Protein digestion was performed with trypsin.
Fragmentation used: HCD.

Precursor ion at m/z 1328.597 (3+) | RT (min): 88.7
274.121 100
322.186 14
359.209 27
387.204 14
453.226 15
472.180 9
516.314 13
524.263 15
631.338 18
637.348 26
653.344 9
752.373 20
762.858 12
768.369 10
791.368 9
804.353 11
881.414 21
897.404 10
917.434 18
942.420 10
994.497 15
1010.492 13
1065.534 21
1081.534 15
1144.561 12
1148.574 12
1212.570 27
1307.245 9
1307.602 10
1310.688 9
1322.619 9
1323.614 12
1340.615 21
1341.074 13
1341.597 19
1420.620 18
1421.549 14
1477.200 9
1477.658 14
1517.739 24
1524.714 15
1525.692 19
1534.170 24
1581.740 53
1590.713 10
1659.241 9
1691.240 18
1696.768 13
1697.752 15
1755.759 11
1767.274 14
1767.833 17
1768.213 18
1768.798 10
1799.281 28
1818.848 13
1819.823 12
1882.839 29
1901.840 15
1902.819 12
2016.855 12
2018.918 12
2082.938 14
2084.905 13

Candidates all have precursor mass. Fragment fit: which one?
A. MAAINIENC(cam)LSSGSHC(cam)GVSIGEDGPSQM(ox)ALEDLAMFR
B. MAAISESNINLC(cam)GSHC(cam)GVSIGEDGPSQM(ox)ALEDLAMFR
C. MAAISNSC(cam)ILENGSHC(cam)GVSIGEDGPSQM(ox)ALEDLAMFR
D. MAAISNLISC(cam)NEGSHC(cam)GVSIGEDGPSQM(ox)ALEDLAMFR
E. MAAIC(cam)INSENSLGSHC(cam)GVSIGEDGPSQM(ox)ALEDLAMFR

Option B, MAAISESNINLC(cam)GSHC(cam)GVSIGEDGPSQM(ox)ALEDLAMFR.

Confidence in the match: 95%
Explained peaks: 274.121 (b3), 1581.740 (y14), 1882.839 (y17), 1799.281 (y33++), 359.209 (a4), 1212.570 (y10), 637.348 (y5), 1517.739 (y14-CH4SO), 1534.170 (y28++), 1065.534 (y9), 881.414 (y7), 1340.615 (y11), 752.373 (y6), 1691.240 (y31++), 917.434 (b9), 994.497 (y8), 1901.840 (b18), 453.226 (y3), 1524.714 (y13), 524.263 (y4), 387.204 (b4), 2082.938 (y19), 1767.274 (y33-CH4SO++), 322.186 (y2), 2084.905 (b20-NH3), 1696.768 (y15), 762.858 (y13++), 1148.574 (y10-CH4SO), 1144.561 (b11), 1323.614 (y11-NH3), 804.353 (b8), 1755.759 (y32++), 1590.713 (y29++), 942.420 (b18-H2O++), 791.368 (y14++), 1322.619 (y11-H2O), 1659.241 (y31-CH4SO++)